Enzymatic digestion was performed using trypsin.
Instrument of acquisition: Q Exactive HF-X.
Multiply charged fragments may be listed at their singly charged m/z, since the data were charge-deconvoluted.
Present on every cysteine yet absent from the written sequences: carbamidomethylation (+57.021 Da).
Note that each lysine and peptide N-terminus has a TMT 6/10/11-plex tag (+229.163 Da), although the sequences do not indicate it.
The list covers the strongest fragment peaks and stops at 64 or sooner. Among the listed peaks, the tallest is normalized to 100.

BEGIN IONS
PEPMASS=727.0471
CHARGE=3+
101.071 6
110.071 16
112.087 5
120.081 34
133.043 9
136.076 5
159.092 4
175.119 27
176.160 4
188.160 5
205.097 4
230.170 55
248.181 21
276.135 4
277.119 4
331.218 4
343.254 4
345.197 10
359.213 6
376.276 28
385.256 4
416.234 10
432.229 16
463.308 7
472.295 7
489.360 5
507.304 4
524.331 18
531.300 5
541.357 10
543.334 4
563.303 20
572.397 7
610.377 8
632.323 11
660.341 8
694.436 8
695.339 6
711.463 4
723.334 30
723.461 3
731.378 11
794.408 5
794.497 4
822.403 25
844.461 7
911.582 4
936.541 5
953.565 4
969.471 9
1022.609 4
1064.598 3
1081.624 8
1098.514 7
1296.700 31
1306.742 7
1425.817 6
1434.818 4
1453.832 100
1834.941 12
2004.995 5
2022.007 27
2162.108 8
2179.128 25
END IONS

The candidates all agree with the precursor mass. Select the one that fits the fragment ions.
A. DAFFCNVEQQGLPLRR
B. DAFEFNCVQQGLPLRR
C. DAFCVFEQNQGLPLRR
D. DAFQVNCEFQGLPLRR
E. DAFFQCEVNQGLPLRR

Best fit: C
Number of matched b and y ions: 9 for A, 9 for B, 14 for C, 9 for D and 10 for E.

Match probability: 99%
Peaks accounted for: 101.071 [Imm-Q], 112.087 [Imm-R-NH3], 120.081 [Imm-F], 133.043 [Imm-C(cam)], 175.119 [y1], 230.170 [cleaved tag], 331.218 [y2], 345.197 [b1], 416.234 [b2], 524.331 [y4-NH3], 541.357 [y4], 563.303 [b3], 694.436 [y6-NH3], 695.339 [a4], 711.463 [y6], 723.334 [b4], 794.408 [a5], 822.403 [b5], 936.541 [y8-NH3], 953.565 [y8], 969.471 [b6], 1064.598 [y9-NH3], 1081.624 [y9], 1098.514 [b7], 1834.941 [y15], 2179.128 [p]